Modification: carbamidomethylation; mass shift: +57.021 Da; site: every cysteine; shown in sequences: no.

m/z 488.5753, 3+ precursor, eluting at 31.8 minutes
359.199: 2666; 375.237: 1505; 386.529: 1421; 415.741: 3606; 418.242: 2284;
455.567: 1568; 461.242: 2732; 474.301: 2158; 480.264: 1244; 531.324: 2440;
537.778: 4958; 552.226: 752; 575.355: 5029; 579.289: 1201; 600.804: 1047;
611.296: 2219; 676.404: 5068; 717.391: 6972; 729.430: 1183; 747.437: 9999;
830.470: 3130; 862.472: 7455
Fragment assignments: y3 418.242 | y4 531.324 | y6 717.391 | y6^2 359.199 | y7 830.470 | y7^2 415.741 | y8^2 480.264 | y9^2 537.778 | y10^2 611.296
Ranked matches:
#1 ELM[+15.9949]DELGELKDR 0.99
Modifications: oxidation on M3 | Elemental formula: C60H102N16O24S | Monoisotopic mass: 1462.6974 Da | Observed mass: 1462.704 Da | Order not fixed by the main ion series: E1-L2, G7-E8, K10-R12

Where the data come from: Biological source: Arabidopsis thaliana. Conditions of this sample: strain: Col-0; time: 2.5 weeks growth; medium: soil, 16 hour photoperiod. Proteolytic enzyme: trypsin. Instrument of acquisition: Q Exactive.